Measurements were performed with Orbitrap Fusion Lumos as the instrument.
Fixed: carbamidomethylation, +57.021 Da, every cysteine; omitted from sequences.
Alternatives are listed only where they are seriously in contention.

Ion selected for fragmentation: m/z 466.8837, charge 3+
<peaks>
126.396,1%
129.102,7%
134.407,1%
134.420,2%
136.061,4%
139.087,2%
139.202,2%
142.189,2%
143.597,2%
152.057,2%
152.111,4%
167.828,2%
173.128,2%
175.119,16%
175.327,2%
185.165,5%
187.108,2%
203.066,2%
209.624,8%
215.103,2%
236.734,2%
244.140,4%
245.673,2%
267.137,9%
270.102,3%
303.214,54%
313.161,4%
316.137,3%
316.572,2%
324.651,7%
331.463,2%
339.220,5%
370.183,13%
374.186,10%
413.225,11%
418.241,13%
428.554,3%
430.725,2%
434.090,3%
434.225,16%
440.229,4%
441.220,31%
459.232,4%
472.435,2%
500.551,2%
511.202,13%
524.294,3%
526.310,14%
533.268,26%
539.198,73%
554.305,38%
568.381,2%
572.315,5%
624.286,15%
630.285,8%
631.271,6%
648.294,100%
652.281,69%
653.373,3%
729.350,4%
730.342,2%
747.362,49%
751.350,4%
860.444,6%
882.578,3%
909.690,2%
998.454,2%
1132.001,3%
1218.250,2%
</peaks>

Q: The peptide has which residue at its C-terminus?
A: Arginine (R).

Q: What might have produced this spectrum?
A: RSS(ph)GALVDDDKR
Posterior probability: 0.90
Runners-up: RS(ph)SGALVDDDKR (confidence 0.10)
The peaks do not settle the modification site.

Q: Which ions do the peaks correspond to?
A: 648.294 y5, 539.198 b5, 652.281 b6, 303.214 y2, 747.362 y6, 554.305 b6-98, 441.220 b5-98, 533.268 y4, 434.225 precursor-98^3+, 175.119 y1, 624.286 a6, 511.202 a5, 370.183 b4-98, 418.241 y3, 374.186 y6^2+, 267.137 y4^2+, 630.285 y5-18, 209.624 y3^2+, 324.651 y5^2+, 860.444 y7, 631.271 y5-17, 313.161 b3-98, 152.111 y2^2+, 244.140 b2, 751.350 b7, 729.350 y6-18, 270.102 b5^2+, 316.137 y5-17^2+, 653.373 b7-98, 998.454 b10-98, 730.342 y6-17, 215.103 int VD, 187.108 int VD-28, 430.725 y7^2+, 143.597 y2-17^2+